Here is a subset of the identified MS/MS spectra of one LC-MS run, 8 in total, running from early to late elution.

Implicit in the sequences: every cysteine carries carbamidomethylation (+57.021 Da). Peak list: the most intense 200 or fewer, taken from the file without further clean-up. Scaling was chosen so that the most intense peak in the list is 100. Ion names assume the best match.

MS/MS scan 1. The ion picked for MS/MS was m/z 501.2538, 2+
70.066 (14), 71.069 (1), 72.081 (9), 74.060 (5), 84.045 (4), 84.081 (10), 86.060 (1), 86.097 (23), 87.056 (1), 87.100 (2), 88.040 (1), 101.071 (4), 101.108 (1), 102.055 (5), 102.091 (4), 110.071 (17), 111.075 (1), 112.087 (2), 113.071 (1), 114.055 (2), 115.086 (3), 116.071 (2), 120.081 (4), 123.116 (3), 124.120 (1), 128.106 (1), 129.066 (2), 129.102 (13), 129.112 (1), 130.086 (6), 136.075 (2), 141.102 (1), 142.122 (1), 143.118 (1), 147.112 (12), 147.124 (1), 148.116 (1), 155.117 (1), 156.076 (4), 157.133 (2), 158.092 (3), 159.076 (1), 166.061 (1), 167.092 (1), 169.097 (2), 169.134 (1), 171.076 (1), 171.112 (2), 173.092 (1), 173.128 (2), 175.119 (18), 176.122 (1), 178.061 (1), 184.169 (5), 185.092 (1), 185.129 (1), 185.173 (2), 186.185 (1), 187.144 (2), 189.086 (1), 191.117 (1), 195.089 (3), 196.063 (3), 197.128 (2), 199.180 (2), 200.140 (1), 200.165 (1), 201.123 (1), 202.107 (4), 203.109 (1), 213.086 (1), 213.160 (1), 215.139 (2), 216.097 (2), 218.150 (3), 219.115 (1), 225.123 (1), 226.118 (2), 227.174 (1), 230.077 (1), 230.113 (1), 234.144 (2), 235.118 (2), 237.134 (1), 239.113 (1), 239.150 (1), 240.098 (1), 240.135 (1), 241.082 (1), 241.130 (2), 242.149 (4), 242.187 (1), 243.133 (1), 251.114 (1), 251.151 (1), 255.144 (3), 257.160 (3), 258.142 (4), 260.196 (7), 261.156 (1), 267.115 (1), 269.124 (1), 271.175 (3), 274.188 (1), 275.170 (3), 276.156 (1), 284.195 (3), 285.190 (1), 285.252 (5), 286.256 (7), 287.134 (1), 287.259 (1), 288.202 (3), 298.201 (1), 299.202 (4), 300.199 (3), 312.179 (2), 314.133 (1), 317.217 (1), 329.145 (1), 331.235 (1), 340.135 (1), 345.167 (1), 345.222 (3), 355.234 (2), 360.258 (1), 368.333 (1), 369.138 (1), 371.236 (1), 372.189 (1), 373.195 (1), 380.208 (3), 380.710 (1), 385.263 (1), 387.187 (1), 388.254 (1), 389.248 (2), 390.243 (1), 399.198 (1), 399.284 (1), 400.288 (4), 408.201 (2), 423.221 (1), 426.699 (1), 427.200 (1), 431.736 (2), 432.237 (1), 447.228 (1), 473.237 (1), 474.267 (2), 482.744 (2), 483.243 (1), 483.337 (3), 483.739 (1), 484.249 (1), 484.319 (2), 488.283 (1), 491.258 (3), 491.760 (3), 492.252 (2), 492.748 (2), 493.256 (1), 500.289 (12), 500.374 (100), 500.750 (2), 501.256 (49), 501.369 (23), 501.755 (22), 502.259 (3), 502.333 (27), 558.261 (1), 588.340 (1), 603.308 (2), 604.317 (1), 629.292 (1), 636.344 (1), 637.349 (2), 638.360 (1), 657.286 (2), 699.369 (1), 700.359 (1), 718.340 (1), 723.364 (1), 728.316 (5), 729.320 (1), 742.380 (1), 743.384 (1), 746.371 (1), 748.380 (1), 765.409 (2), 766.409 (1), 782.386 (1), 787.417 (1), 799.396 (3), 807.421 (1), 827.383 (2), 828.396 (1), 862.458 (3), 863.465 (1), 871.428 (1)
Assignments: V immonium (72.081) | E-H2O immonium (84.045) | a1 (86.060) | E immonium (102.055) | R-NH3 immonium (112.087) | b1 (114.055) | R immonium (129.112) | y1-NH3 (158.092) | y1 (175.119) | y1 isotope (176.122) | y2-NH3 (257.160) | y2 (274.188) | b5^2+ (329.145) | y3 (345.222) | y6^2+ (380.208) | y6^2+ isotope (380.710) | b3 (399.198) | y4 (474.267) | precursor-H2O^2+ (492.252) | precursor-NH3^2+ (492.748) | precursor^2+ (501.256) | precursor^2+ isotope (501.755) | precursor^2+ 2nd isotope (502.259) | y5 (603.308) | y5 isotope (604.317) | a5 (629.292) | b5 (657.286) | b6 (728.316) | b6 isotope (729.320) | y6-NH3 (742.380) | y6-NH3 isotope (743.384) | a7 (799.396) | b7 (827.383) | y7-NH3 (871.428)
Proposed peptide: [Acetyl]-AEREEAVR
Chance of being right: 0.99
Not ruled out: none

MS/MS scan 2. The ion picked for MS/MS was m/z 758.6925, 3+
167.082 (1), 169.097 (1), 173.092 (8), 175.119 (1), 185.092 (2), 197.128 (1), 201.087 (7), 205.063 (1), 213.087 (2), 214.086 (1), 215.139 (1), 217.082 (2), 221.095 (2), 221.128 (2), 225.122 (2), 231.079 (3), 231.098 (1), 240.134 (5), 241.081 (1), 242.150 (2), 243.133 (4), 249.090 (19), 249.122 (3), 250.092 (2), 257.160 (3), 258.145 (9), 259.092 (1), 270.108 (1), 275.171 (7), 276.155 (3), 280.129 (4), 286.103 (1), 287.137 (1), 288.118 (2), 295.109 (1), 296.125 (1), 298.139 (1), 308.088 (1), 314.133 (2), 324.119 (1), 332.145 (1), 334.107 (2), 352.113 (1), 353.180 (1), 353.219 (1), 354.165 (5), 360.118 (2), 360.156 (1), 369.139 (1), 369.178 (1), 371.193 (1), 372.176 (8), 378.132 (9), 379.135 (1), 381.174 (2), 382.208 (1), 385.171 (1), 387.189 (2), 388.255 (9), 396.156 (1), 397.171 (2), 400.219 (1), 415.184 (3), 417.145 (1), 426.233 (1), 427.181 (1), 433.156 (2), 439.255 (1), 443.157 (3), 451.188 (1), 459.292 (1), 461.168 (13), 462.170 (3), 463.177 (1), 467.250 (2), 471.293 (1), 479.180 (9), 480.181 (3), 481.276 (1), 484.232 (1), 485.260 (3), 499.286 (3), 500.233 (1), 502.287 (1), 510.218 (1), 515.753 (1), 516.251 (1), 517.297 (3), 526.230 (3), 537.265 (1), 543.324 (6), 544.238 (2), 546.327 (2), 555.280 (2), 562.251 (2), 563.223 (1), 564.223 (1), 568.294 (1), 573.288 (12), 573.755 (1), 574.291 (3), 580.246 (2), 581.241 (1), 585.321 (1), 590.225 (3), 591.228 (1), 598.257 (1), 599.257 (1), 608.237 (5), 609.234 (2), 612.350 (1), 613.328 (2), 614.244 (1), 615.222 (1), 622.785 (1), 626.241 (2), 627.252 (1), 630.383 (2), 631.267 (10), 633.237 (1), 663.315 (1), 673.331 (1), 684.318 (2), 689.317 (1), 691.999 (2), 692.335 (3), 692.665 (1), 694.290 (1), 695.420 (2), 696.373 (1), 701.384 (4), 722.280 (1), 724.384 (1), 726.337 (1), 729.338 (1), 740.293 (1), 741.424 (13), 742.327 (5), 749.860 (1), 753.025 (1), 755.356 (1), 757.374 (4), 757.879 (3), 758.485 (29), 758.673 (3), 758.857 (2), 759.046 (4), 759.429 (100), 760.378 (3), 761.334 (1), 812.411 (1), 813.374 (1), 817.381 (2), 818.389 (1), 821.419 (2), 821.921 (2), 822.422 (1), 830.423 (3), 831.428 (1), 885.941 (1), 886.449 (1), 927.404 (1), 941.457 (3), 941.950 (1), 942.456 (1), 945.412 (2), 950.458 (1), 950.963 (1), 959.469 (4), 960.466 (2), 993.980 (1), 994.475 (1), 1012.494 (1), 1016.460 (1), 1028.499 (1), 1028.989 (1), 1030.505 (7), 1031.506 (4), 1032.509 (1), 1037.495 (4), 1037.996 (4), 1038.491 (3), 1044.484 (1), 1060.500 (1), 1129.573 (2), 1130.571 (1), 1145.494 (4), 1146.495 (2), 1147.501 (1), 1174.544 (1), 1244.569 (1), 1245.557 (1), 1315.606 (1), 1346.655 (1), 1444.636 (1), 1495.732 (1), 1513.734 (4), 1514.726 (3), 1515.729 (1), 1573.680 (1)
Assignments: a2 (173.092) | b2 (201.087) | y2-H2O (258.145) | b3-H2O (270.108) | y2 (276.155) | PAE-H2O internal (280.129) | b3 (288.118) | PAE internal (298.139) | PASE internal (385.171) | y3-H2O (387.189) | EKPA internal (426.233) | PAEE internal (427.181) | ESSE internal (433.156) | y9^2+ (515.753) | y9^2+ isotope (516.251) | y5-H2O (555.280) | y5 (573.288) | y5 isotope (574.291) | b6-H2O (615.222) | b12^2+ (622.785) | b6 (633.237) | y12^2+ (673.331) | y19^3+ (691.999) | y19^3+ isotope (692.335) | y19^3+ 2nd isotope (692.665) | y6 (701.384) | b7 (761.334) | y7-H2O (812.411) | y15^2+ (821.419) | y15^2+ isotope (821.921) | y15^2+ 2nd isotope (822.422) | y7 (830.423) | y7 isotope (831.428) | y16^2+ (885.941) | y16^2+ isotope (886.449) | y8-H2O (941.457) | y8-H2O isotope (942.456) | y17^2+ (950.458) | y17^2+ isotope (950.963) | y8 (959.469) | y8 isotope (960.466) | y18^2+ (993.980) | y18^2+ isotope (994.475) | y9-H2O (1012.494) | b10 (1016.460) | y19-H2O^2+ (1028.499) | y9 (1030.505) | y9 isotope (1031.506) | y9 2nd isotope (1032.509) | y19^2+ (1037.495) | y19^2+ isotope (1037.996) | y19^2+ 2nd isotope (1038.491) | y10 (1129.573) | y10 isotope (1130.571) | b11 (1145.494) | b11 isotope (1146.495) | b11 2nd isotope (1147.501) | b12 (1244.569) | b13 (1315.606) | b14 (1444.636) | y14-H2O (1495.732) | y14 (1513.734) | y14 isotope (1514.726) | y14 2nd isotope (1515.729) | b15 (1573.680)
Proposed peptide: AESSEEKPASEVAEEKPAEEK
Chance of being right: 0.99
Not ruled out: none

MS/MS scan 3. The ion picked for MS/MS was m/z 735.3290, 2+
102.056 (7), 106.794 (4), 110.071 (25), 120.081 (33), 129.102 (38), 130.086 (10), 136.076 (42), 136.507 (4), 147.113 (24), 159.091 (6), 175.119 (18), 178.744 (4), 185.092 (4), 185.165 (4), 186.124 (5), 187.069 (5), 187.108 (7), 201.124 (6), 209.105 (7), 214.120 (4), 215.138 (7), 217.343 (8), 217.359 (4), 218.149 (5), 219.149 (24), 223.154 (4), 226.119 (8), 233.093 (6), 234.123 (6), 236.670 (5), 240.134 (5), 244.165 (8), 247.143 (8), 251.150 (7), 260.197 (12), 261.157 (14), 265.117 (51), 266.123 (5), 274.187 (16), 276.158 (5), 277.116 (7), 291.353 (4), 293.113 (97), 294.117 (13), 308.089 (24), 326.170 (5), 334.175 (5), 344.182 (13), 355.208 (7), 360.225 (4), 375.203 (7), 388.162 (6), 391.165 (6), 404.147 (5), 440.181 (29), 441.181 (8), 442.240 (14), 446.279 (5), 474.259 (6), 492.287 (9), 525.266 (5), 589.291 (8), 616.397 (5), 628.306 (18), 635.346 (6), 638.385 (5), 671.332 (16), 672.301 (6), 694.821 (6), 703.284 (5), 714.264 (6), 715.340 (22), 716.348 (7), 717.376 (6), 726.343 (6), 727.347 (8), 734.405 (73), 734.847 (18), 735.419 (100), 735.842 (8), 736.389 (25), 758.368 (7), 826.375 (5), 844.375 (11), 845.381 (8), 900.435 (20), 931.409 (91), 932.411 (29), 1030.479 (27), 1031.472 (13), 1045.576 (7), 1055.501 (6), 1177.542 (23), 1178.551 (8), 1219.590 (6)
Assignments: E immonium (102.056) | H immonium (110.071) | F immonium (120.081) | y1-H2O (129.102) | y1-NH3 (130.086) | Y immonium (136.076) | y1 (147.113) | GE internal (187.069) | VS internal (187.108) | y2-NH3 (201.124) | HA internal (209.105) | y2 (218.149) | FV-CO internal (219.149) | FV internal (247.143) | a2 (265.117) | a2 isotope (266.123) | EF internal (277.116) | b2 (293.113) | b2 isotope (294.117) | FVS internal (334.175) | y3 (355.208) | b3 (440.181) | b3 isotope (441.181) | y4 (442.240) | y6 (628.306) | y7 (715.340) | y7 isotope (716.348) | y8-H2O (826.375) | y8 (844.375) | y8 isotope (845.381) | y9 (931.409) | y9 isotope (932.411) | y10 (1030.479) | y11 (1177.542) | y11 isotope (1178.551)
Proposed peptide: YEFVSESGESHAK
Chance of being right: 0.99
Not ruled out: none

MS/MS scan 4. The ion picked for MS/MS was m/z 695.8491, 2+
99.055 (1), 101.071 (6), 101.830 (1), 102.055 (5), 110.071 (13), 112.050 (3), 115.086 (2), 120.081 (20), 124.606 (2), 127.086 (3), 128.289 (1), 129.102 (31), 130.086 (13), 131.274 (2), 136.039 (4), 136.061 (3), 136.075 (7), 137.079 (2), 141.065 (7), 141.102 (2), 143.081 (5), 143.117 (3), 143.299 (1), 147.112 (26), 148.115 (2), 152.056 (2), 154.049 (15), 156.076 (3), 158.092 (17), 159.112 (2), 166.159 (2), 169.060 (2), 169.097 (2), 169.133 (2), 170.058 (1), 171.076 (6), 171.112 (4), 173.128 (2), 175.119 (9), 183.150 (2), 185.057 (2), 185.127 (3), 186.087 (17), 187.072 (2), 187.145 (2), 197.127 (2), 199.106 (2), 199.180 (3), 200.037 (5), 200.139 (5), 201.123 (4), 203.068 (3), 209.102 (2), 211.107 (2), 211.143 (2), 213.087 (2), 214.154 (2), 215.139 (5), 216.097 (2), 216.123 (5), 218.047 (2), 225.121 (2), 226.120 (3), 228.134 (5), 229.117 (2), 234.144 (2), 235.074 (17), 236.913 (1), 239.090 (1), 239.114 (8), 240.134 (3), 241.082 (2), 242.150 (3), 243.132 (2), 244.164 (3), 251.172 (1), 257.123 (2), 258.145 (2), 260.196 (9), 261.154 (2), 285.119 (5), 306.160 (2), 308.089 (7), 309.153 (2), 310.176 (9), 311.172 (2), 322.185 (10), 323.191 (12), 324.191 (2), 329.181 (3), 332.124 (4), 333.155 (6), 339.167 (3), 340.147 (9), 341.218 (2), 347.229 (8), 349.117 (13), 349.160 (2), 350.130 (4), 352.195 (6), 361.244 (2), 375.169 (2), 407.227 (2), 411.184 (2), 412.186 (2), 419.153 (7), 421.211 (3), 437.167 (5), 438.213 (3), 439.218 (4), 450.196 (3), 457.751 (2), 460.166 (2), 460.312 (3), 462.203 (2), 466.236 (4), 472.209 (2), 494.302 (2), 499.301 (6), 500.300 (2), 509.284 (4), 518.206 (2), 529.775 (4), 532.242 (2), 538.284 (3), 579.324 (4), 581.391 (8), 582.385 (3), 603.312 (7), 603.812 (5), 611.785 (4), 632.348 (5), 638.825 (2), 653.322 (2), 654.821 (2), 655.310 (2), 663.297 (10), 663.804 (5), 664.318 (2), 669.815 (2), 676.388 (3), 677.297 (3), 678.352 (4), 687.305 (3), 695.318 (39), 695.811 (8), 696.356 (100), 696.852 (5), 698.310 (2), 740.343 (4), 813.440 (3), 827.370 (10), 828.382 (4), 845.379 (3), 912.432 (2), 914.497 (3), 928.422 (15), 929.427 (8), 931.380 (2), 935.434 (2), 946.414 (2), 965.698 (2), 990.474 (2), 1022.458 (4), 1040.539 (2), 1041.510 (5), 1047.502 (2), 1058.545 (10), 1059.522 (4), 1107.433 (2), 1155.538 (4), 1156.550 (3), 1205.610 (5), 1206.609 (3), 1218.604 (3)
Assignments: H immonium (110.071) | F immonium (120.081) | y1-H2O (129.102) | y1-NH3 (130.086) | y1 (147.112) | y1 isotope (148.115) | a2 (158.092) | b2-NH3 (169.060) | b2 (186.087) | y2 (260.196) | b3 (333.155) | b7-H2O^2+ (349.160) | y3 (361.244) | y7^2+ (407.227) | y8^2+ (457.751) | y4 (460.312) | y10^2+ (529.775) | y11^2+ (603.312) | y11^2+ isotope (603.812) | y12^2+ (638.825) | y6 (676.388) | y7 (813.440) | y8 (914.497) | b9 (931.380) | y10-H2O (1040.539) | y10-NH3 (1041.510) | y10 (1058.545) | y11 (1205.610) | y11 isotope (1206.609)
Proposed peptide: NAFGSTHTDVTLK
Chance of being right: 0.99
Not ruled out: none

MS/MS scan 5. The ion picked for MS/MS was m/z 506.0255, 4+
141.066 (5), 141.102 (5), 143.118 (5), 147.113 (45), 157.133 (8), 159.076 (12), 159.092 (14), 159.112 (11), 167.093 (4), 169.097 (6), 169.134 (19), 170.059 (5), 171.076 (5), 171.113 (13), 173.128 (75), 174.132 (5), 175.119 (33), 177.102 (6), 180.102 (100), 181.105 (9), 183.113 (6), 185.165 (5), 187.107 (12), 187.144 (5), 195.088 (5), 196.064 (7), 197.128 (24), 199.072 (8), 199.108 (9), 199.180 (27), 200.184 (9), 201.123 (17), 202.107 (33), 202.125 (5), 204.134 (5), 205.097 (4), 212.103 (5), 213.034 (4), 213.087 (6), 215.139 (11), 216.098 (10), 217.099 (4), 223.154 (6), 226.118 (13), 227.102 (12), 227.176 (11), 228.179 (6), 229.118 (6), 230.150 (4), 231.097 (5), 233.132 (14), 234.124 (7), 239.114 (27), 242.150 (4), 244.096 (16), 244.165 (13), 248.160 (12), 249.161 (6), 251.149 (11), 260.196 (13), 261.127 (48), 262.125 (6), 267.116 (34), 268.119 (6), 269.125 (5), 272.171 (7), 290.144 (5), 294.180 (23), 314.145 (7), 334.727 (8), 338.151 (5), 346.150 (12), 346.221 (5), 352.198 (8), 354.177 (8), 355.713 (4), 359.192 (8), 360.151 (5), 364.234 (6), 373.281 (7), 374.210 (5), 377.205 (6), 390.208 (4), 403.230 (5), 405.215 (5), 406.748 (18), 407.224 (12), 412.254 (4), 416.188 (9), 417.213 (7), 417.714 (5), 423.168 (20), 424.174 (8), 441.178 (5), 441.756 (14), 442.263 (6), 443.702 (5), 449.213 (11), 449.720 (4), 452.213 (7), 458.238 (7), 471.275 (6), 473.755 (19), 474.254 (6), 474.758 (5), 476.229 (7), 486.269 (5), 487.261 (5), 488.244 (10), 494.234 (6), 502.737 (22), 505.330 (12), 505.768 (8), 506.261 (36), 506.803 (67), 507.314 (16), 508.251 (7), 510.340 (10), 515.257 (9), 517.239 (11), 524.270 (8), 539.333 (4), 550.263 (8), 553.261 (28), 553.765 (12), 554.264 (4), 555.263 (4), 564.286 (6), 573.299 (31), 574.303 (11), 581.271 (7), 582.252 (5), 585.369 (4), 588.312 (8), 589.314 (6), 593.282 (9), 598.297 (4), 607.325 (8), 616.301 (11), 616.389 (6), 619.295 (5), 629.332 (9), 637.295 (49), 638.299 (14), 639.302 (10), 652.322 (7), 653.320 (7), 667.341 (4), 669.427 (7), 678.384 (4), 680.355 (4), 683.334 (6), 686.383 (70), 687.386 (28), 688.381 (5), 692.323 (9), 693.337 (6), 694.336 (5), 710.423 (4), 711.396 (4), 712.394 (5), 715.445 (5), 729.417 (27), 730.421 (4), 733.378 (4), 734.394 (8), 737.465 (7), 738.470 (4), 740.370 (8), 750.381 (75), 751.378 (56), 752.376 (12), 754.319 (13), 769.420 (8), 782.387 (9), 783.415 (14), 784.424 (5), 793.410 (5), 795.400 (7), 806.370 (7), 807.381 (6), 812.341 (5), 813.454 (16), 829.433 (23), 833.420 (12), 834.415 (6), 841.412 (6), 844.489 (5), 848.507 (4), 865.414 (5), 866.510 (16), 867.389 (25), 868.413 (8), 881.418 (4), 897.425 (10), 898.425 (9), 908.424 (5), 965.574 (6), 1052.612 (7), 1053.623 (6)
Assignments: b2-H2O (141.066) | y1 (147.113) | b2 (159.076) | y3^2+ (187.144) | y2 (260.196) | y3 (373.281) | b9-H2O^2+ (476.229) | y4 (510.340) | b5 (517.239) | a6 (588.312) | a6 isotope (589.314) | b6-H2O (598.297) | b6 (616.301) | y6 (737.465) | y6 isotope (738.470) | b8 (841.412) | y7-H2O (848.507) | y7 (866.510) | y8 (965.574) | y9 (1052.612) | y9 isotope (1053.623)
Proposed peptide: TGSDRVPQQSVENIHIIK
Chance of being right: 0.90
Not ruled out: none

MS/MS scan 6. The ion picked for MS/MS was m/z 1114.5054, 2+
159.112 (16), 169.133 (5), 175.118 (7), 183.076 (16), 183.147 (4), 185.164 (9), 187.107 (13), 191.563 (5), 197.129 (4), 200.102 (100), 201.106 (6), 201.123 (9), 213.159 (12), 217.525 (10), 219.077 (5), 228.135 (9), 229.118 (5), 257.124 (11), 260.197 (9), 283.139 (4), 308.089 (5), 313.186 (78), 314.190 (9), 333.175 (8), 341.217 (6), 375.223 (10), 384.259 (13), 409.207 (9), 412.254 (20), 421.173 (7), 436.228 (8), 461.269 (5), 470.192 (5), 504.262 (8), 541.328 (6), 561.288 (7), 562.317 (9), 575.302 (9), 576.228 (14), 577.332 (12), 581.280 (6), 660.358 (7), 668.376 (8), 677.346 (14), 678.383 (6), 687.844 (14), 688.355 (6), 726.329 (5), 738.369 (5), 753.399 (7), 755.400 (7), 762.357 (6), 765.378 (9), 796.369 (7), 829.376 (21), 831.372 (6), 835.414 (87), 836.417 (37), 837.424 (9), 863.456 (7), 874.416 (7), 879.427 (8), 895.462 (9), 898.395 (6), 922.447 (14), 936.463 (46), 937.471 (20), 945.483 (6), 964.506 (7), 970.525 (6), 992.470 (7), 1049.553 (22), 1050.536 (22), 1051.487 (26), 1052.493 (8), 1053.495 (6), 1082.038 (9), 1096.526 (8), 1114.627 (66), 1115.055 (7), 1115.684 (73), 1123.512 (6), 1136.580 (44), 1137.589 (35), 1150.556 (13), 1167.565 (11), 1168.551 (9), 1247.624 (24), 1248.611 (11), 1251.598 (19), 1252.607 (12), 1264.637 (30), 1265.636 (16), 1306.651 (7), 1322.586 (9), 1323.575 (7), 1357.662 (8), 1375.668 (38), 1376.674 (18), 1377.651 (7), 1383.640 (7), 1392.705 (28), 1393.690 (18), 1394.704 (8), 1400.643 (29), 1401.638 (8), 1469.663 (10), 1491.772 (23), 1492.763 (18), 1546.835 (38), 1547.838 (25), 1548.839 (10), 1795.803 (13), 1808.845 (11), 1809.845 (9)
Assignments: a2 (201.123) | b2 (229.118) | y4 (461.269) | y5 (562.317) | y6 (677.346) | y8 (895.462) | y9-NH3 (992.470) | y10 (1096.526) | y11 (1167.565)
Proposed peptide: DLNGQADSLM[Oxidation]ASNAFDTSQVK
Chance of being right: 0.90
Not ruled out: none

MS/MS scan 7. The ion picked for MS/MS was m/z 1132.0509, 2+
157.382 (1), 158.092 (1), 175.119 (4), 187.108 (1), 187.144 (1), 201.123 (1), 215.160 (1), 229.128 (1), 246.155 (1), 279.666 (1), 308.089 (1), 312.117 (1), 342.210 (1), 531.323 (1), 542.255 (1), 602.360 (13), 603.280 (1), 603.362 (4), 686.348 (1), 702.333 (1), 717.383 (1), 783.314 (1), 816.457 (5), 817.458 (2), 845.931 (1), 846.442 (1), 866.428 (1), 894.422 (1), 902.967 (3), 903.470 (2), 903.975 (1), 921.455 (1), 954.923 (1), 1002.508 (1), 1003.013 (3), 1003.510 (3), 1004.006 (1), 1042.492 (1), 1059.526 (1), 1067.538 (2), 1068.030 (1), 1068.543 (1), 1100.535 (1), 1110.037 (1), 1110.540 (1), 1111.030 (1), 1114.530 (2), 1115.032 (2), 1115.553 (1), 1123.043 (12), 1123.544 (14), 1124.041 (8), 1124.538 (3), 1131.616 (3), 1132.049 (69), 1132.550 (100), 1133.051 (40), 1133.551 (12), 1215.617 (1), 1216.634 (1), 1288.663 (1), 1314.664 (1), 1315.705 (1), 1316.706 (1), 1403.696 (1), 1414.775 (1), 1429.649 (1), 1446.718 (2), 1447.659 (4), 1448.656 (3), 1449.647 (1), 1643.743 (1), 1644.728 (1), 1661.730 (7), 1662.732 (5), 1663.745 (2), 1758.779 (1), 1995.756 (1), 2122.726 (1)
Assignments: y1-NH3 (158.092) | y1 (175.119) | LS internal (201.123) | y2-NH3 (229.128) | y2 (246.155) | b3-H2O (312.117) | y3-NH3 (342.210) | y5 (531.323) | y6 (602.360) | y6 isotope (603.362) | y7 (717.383) | b7-NH3 (783.314) | y8 (816.457) | y8 isotope (817.458) | y16^2+ (845.931) | y17^2+ (902.967) | y17^2+ isotope (903.470) | y17^2+ 2nd isotope (903.975) | y10 (1002.508) | y19^2+ (1003.013) | y19^2+ isotope (1003.510) | y19^2+ 2nd isotope (1004.006) | y20^2+ (1067.538) | precursor-H2O^2+ (1123.043) | precursor-H2O^2+ isotope (1123.544) | precursor-H2O^2+ 2nd isotope (1124.041) | precursor-H2O^2+ 3rd isotope (1124.538) | precursor^2+ (1132.049) | precursor^2+ isotope (1132.550) | precursor^2+ 2nd isotope (1133.051) | precursor^2+ 3rd isotope (1133.551) | y12-NH3 (1288.663) | b13-H2O (1429.649) | y14-NH3 (1446.718) | b13 (1447.659) | b13 isotope (1448.656) | b13 2nd isotope (1449.647) | b15-H2O (1643.743) | b15 (1661.730) | b15 isotope (1662.732) | b15 2nd isotope (1663.745)
Proposed peptide: EEAENNLSAFRADVDAATLAR
Chance of being right: 0.99
Not ruled out: none

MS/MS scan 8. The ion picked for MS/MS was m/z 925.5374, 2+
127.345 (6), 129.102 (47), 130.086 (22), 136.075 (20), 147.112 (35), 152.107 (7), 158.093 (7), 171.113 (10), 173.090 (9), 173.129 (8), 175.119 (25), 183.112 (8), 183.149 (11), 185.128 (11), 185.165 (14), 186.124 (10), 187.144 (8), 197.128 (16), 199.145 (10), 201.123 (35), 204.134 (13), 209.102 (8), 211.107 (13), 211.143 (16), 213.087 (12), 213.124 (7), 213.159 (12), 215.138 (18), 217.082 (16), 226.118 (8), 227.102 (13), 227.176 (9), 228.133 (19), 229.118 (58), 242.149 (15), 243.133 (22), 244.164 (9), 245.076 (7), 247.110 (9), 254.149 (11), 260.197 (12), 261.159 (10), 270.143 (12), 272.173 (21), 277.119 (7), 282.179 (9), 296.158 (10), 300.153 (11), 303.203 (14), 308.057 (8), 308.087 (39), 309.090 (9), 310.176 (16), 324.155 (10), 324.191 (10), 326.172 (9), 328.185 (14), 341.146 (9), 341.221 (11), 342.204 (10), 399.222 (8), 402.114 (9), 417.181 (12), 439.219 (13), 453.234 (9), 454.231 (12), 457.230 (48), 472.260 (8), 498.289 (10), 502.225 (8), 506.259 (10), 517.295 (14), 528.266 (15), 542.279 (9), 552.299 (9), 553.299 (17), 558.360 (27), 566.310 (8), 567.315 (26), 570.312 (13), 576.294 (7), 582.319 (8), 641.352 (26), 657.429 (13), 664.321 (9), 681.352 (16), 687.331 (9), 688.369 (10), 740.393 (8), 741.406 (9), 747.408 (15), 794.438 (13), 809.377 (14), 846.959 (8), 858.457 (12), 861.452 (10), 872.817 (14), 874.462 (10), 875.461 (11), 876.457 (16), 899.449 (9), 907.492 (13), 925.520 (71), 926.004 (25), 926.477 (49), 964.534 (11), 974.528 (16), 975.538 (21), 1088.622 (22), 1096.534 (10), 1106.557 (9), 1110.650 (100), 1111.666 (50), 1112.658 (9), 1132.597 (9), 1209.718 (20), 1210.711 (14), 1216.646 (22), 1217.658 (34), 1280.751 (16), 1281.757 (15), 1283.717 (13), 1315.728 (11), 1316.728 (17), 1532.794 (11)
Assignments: y1-H2O (129.102) | y1-NH3 (130.086) | y1 (147.112) | y2-H2O (186.124) | a2 (201.123) | y2 (204.134) | b2-H2O (211.107) | VGA internal (228.133) | b2 (229.118) | GAI internal (242.149) | b3-H2O (310.176) | VEI-H2O internal (324.191) | VPE internal (326.172) | b3 (328.185) | PEN internal (341.146) | LVGA internal (341.221) | VEI internal (342.204) | b4-H2O (439.219) | PENL internal (454.231) | b4 (457.230) | b5-H2O (552.299) | PENLV internal (553.299) | y6 (558.360) | b5 (570.312) | b6 (641.352) | y7 (657.429) | y11 (1110.650) | y12 (1209.718) | y12 isotope (1210.711) | y13 (1280.751) | y13 isotope (1281.757)
Proposed peptide: EVVEIAVPENLVGAILGK
Chance of being right: 0.99
Not ruled out: none
Probably mixed in: LGFSEVELVQMVVDGVK/2 at m/z 924.99, with b2 (171.113) | y3 (303.203) | y5 (517.295) | y7 (747.408) | y8 (875.461) | y9 (974.528) | y12 (1315.728)

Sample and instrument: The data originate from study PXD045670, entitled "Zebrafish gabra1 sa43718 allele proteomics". The sample derives from Danio rerio. Sample details: material: whole brain homogenate. The enzyme used for digestion was trypsin. The data come from Q Exactive.